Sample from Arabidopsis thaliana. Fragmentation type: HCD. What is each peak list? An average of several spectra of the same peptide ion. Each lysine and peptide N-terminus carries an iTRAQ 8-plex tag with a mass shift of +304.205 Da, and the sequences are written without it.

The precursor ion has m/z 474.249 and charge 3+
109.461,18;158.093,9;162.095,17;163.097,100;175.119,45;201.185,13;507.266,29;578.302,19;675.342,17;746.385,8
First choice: SDAPAPTSQSR, probability 99%
Elemental formula: C51[13C]7H97N18[15N]O22
Share of listed intensity explained: 46%
Backbone bonds with an ion: 5 of 10
Stretches of unproven order: S1-D2, P6-S10
Annotated peaks:
175.119 y1 +R
507.266 b2 +SD
578.302 b3 +A
675.342 b4 +P
746.385 b5 +A
158.093 y1-NH3